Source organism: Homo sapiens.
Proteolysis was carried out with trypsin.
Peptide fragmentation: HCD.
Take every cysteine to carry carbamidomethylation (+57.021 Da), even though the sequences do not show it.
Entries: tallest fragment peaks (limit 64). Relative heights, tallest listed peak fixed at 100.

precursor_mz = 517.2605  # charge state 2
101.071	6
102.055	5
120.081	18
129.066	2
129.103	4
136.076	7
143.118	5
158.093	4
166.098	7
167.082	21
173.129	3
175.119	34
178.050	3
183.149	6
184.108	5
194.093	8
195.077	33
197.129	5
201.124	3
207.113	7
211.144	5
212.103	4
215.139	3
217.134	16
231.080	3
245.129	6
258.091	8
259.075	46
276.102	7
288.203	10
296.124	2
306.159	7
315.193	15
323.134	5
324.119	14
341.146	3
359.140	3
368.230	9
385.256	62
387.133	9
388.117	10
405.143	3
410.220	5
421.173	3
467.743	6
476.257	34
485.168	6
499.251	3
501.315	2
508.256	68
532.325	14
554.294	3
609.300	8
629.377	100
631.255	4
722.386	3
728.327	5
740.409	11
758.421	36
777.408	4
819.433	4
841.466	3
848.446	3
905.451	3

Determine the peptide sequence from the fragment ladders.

Precursor m/z 517.2605 at 2+ works out to 1032.506 Da neutral mass.

y series | from C-terminus | start H2O + H+ (19.018):
y1 175.119: +156.101 = R
y2 288.203: +113.084 = L/I
y3 385.256: +97.053 = P
y4 532.325: +147.069 = F
y5 629.377: +97.052 = P
y6 758.421: +129.044 = E
y7 905.451: +147.030 = M(+15.99)
What remains between the final y ion and the whole peptide (MH+)? 128.06 = Q

From the N-terminus, the b series, with one proton (1.007) as its origin:
b2 276.102: +275.095 = a mass that would fit M(+15.99) + Q
b3 405.143: +129.041 = E

Answer: the peptide is QM[Oxidation]EPFPLR, with calculated mass 1032.506 Da. These steps cannot tell L from I.

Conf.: confident, 99%
Assignments: 629.38 is y5, 508.26 is precursor-H2O++, 385.26 is y3, 259.08 is b2-NH3, 758.42 is y6, 175.12 is y1, 120.08 is imm(F), 217.13 is internal PF-CO, 315.19 is y5++, 532.33 is y4, 740.41 is y6-H2O, 288.20 is y2, 388.12 is b3-NH3, 368.23 is y3-NH3, 387.13 is b3-H2O, 258.09 is b2-H2O, 276.10 is b2, 485.17 is b4-NH3, 245.13 is internal PF, 101.07 is a1, 183.15 is internal PL-CO, 102.06 is imm(E), 211.14 is internal PL, 631.26 is b5-H2O, 158.09 is y1-NH3, 212.10 is b2-CH4SO, 341.15 is b3-CH4SO, 405.14 is b3, 905.45 is y7